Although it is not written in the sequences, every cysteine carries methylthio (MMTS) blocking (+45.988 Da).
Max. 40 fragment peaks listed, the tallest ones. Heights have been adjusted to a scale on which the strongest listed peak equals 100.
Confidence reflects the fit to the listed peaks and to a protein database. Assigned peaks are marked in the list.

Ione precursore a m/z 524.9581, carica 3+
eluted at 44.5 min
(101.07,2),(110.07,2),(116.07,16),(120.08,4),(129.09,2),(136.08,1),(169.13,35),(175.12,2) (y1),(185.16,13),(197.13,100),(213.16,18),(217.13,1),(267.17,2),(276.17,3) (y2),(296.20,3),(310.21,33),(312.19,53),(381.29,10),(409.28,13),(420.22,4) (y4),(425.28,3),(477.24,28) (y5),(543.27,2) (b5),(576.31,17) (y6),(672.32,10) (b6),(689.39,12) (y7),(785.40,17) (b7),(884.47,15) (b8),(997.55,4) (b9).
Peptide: KADIDEIVLVGGSTR
Estimated probability: 99%
Not ruled out: none in contention
Mods: none; Calculated monoisotopic mass: 1571.8519 Da; Error: +0.4 ppm; Cleavages seen: 9 of 14; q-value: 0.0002; Protein: Endoplasmic reticulum chaperone BIP (hspa5, A0A3G2LMS4); Location: 350-364

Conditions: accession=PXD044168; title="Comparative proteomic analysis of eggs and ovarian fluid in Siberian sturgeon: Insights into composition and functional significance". In terms of species, the sample is from Acipenser baerii. The proteins had been digested by trypsin. Measurements were performed with Orbitrap Exploris 480 as the instrument.